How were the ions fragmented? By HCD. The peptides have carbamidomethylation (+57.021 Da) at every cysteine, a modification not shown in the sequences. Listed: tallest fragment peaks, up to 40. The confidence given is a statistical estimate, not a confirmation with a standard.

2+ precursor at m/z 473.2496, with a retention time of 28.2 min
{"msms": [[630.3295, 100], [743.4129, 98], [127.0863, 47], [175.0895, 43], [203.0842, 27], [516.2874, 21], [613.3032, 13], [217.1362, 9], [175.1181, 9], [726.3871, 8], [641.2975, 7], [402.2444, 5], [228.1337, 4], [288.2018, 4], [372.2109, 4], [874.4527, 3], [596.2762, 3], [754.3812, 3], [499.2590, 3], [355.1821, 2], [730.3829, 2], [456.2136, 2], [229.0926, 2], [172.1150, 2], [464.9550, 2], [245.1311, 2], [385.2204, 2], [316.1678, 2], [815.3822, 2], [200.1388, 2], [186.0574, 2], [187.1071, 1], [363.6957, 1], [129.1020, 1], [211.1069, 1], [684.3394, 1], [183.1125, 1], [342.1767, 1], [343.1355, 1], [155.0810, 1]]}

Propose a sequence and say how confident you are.
AMINNNLR (confidence 0.99)

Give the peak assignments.
175.1181	y1
288.2018	y2
402.2444	y3
516.2874	y4
630.3295	y5
743.4129	y6
372.2109	y6^2
874.4527	y7
203.0842	b2
316.1678	b3
385.2204	y3-NH3
499.2590	y4-NH3
613.3032	y5-NH3
726.3871	y6-NH3
363.6957	y6-NH3^2
175.0895	a2
200.1388	internal IN-CO
217.1362	internal MI-CO
228.1337	internal IN
229.0926	internal NN
245.1311	internal MI
342.1767	internal INN
343.1355	internal NNN

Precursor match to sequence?
The m/z calculates to 473.2504, so the error is -1.6 ppm.

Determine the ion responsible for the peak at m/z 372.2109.
m/z 372.2109 is assigned as y6^2, that is, the last 6 residues (INNNLR), charge 2+.

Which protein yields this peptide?
5'-nucleotidase (NT5E, P21589), residues 367 to 374.